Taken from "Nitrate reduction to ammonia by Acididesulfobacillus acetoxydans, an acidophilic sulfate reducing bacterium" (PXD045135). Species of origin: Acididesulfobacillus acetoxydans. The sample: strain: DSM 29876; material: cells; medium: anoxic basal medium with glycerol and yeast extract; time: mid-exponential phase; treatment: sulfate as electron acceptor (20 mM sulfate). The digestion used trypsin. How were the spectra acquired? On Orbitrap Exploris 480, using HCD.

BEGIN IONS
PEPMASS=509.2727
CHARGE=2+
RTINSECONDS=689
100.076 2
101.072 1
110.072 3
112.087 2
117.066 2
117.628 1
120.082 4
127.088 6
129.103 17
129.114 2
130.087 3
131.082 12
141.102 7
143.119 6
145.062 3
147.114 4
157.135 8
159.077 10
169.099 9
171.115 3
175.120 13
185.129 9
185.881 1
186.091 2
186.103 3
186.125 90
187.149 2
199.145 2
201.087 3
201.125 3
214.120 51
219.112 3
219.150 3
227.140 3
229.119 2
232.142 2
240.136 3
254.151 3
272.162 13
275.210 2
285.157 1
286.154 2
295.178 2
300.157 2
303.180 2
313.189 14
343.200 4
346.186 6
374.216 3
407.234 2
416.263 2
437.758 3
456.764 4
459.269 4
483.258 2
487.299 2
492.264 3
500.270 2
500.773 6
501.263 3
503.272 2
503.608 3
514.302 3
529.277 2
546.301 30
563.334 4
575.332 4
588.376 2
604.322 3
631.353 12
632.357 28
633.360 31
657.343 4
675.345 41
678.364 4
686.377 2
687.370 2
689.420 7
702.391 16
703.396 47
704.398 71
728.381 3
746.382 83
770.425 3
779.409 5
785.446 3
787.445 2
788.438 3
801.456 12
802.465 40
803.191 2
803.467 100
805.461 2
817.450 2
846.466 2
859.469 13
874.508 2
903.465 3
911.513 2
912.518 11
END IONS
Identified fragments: 175.120 is y1 | 232.142 is y2 | 346.186 is y3 | 459.269 is y4 | 546.301 is y5 | 675.345 is y6 | 746.382 is y7 | 859.469 is y8 | 159.077 is b2 | 272.162 is b3 | 343.200 is b4 | 529.277 is y5-NH3 | 254.151 is b3-H2O | 131.082 is a2 | 500.270 is parent-H2O^2 | 285.157 is internal ING | 112.087 is Imm-R-NH3 | 129.114 is Imm-R
Call: SAIAESINGR [0.99]
Calculated mass: 1016.5251 Da; Mass error: +5.7 ppm; Matched intensity: 25%; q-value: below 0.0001; Protein match: Aminotransferase (DEACI_0575, A0A8S0WNT7); Position in protein: 81-90; Species: Acididesulfobacillus acetoxydans
Probably mixed in: NVVAGSLAQR/2 at m/z 507.79, with 214.120 is b2 | 303.180 is y2 | 313.189 is b3 | 374.216 is y3 | 487.299 is y4 | 631.353 is y6 | 702.391 is y7 | 801.456 is y8